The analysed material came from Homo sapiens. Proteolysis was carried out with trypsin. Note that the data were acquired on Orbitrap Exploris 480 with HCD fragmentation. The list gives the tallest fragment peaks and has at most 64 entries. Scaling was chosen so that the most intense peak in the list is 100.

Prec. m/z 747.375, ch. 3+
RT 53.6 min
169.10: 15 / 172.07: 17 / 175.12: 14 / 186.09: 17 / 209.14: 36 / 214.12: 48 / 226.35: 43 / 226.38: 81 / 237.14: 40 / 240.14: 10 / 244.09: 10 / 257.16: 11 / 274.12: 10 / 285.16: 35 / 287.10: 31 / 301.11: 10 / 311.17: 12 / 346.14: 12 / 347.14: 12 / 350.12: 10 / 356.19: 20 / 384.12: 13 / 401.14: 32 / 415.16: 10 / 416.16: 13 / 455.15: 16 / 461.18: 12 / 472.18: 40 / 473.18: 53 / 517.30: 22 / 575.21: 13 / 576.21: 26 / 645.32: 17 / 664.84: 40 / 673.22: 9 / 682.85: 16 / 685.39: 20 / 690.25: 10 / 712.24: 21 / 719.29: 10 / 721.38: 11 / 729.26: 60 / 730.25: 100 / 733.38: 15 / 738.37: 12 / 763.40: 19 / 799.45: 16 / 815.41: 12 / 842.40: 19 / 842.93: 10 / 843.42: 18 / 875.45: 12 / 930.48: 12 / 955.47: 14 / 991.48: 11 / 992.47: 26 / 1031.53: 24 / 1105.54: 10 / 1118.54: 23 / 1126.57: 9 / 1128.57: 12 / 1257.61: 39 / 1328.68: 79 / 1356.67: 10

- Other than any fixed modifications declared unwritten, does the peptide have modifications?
  Yes: carbamidomethylation on C16.

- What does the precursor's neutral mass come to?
  2239.103 Da, the result of (m/z minus 1.00728) times 3.

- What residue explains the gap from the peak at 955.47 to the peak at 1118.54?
  Between the peaks lies a gap of 163.07, matching tyrosine (Y), for which the residue mass is 163.06.

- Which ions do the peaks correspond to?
  175.12 y1 +R; 842.40 y6; 955.47 y7 +I; 1118.54 y8 +Y; 1328.68 y10 +PI; 664.84 y10++; 721.38 y11++ +I; 842.93 y14++ +AGD; 214.12 b3 +AAA; 285.16 b4 +A; 356.19 b5 +A; 991.48 b12-H2O; 257.16 a4; 244.09 int. AGD

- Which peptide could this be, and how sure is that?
  1. AAAAAAEAGDIPIYIC(+57.02)HQELR (99%)

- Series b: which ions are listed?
  b3, b4 and b5.

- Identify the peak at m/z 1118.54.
  m/z 1118.54 is assigned as y8, that is, the last 8 residues (YICHQELR), charge 1+.

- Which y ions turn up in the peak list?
  y1, y6, y7, y8, y10, y11 and y14.